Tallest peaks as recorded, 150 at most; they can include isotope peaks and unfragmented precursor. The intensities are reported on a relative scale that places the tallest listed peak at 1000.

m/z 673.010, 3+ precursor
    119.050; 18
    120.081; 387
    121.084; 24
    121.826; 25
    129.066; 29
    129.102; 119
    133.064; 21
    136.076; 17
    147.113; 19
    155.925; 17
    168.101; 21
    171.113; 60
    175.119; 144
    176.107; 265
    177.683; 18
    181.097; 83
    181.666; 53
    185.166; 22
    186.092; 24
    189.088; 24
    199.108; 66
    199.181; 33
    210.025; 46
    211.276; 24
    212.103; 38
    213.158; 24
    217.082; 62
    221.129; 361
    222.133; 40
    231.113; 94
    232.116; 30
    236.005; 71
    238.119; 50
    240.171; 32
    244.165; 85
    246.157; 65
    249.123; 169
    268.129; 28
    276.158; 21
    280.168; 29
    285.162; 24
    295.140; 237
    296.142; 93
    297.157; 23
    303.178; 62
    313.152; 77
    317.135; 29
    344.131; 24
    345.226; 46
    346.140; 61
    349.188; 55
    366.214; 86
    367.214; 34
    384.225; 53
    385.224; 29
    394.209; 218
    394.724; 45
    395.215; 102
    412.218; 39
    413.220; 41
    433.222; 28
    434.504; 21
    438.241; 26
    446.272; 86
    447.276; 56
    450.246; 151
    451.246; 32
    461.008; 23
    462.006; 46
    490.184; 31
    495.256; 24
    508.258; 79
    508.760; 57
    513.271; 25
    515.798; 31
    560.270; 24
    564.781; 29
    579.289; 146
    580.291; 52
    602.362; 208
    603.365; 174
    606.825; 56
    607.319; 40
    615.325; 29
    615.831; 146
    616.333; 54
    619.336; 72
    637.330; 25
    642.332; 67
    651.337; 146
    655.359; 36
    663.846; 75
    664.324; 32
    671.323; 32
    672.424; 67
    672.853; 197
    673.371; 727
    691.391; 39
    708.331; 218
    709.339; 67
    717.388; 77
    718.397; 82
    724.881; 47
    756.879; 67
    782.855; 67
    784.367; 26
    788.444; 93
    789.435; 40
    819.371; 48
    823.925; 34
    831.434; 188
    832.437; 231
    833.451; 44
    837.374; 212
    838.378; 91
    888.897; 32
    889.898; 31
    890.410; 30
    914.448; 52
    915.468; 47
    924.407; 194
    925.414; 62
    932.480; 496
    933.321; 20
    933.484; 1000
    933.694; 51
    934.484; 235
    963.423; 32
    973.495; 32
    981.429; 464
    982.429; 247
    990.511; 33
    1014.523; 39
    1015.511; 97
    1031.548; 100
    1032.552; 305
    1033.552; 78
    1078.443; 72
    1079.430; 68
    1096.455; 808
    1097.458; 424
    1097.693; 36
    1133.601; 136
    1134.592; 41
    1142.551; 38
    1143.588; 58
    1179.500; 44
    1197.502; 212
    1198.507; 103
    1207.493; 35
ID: AGEITHFTGIDSPYQRPK
Confidence in the match: 90%
Monoisotopic mass: 2016.0065 Da
Intensity explained: 8%
Bond coverage: 10 of 17
Protein match: Bifunctional enzyme CysN/CysC (cysNC, P9WNM5)
Residues: 570-587
Taxon: Mycobacterium tuberculosis
Identified fragments: imm(F) (120.081); y1-H2O (129.102); y6 (788.444); y2 (244.165); y10-NH3 (1143.588); b9 (914.448); y6++ (394.724); y5 (691.391); b11 (1142.551); y14++ (823.925); y8 (990.511); y17++ (973.495); b2 (129.066); y7++ (438.241); imm(F) M+1 (121.084); y1 (147.113); imm(Y) (136.076)

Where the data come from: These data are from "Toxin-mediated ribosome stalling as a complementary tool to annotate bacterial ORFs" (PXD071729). Species of origin: Mycobacterium tuberculosis H37Rv. The peptides result from digestion with trypsin. MS used: Orbitrap Eclipse.